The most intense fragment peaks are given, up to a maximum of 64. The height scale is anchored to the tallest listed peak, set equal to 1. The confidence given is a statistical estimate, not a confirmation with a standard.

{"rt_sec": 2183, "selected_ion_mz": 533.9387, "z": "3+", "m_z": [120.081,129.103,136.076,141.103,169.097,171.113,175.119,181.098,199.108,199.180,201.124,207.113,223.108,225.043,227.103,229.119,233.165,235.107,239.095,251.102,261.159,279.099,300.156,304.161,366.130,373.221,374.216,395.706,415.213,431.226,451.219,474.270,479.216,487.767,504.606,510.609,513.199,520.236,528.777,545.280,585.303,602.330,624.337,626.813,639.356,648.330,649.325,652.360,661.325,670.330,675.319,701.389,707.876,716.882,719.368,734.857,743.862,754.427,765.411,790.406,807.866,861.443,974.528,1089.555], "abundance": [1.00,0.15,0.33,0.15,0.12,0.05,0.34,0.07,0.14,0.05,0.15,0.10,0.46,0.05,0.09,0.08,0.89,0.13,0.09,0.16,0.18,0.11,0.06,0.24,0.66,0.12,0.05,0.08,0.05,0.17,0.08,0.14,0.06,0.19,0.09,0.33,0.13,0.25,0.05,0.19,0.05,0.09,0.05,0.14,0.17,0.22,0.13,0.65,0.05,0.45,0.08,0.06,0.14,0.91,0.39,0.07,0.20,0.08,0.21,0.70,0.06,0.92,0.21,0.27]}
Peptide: IFSYDIAAAKSEER, probability 0.99
Mods: none; Backbone bonds with an ion: 12 of 13; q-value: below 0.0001; Source protein: Proteasome subunit beta (prcB, Q0RLT7); Residues the ladder does not order: S11-E12
Ions assigned:
* 120.081 = immonium F
* 136.076 = immonium Y
* 175.119 = y1+
* 201.124 = internal DI-CO
* 207.113 = internal FS-CO
* 223.108 = internal SY-CO
* 229.119 = internal DI
* 233.165 = a2+
* 235.107 = internal FS
* 251.102 = internal SY
* 261.159 = b2+
* 279.099 = internal YD
* 300.156 = internal DIA
* 304.161 = y2+
* 366.130 = internal SYD
* 395.706 = y7++
* 431.226 = y8++
* 479.216 = internal SYDI
* 487.767 = y9++
* 513.199 = internal FSYD
* 520.236 = y4+
* 545.280 = y10++
* 626.813 = y11++
* 648.330 = y5+
* 661.325 = y12-H2O++
* 670.330 = y12++
* 719.368 = y6+
* 734.857 = y13-H2O++
* 743.862 = y13++
* 790.406 = y7+
* 861.443 = y8+
* 974.528 = y9+
* 1089.555 = y10+

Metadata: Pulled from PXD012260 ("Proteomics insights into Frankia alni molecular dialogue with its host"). Species of origin: Frankia alni ACN14a. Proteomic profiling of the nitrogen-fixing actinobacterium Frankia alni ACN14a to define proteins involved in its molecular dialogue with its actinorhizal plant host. The sample: strain: ACN14a. The protease here was trypsin. Note that the instrument was Q Exactive.